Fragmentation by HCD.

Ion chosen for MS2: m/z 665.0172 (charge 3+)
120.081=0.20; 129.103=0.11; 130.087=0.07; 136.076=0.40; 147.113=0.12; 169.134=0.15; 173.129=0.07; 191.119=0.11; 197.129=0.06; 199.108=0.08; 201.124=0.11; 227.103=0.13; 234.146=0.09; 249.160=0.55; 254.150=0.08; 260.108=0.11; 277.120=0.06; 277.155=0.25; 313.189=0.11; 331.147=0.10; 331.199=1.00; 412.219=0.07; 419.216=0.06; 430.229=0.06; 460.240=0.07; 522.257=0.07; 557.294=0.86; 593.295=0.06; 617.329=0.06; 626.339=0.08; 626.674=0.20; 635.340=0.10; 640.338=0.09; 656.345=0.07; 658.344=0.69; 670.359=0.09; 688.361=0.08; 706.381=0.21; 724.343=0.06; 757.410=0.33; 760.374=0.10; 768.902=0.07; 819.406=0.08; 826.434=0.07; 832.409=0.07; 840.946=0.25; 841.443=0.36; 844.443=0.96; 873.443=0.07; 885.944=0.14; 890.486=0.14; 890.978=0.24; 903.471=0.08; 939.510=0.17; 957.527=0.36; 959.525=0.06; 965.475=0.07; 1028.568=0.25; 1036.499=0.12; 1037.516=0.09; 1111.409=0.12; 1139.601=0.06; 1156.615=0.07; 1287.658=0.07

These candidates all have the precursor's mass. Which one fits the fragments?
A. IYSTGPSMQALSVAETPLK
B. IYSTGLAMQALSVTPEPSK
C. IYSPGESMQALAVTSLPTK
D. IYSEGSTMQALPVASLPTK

Pick B, IYSTGLAMQALSVTPEPSK.

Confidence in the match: 99%
Peak assignments: 147.113 y1 +K, 234.146 y2 +S, 331.199 y3 +P, 460.240 y4 +E, 557.294 y5 +P, 658.344 y6 +T, 757.410 y7 +V, 844.443 y8 +S, 957.527 y9 +L, 1028.568 y10 +A, 1156.615 y11 +Q, 1287.658 y12 +M, 277.155 b2 +IY, 522.257 b5 +STG, 635.340 b6 +L, 706.381 b7 +A, 965.475 b9 +MQ, 129.103 y1-H2O, 130.087 y1-NH3, 313.189 y3-H2O, 640.338 y6-H2O, 826.434 y8-H2O, 939.510 y9-H2O, 1139.601 y11-NH3, 617.329 b6-H2O, 688.361 b7-H2O, 819.406 b8-H2O, 249.160 a2, 173.129 internal LS-CO, 199.108 internal TP, 201.124 internal LS, 227.103 internal PE, 260.108 internal MQ, 331.147 internal AMQ, 136.076 Y immonium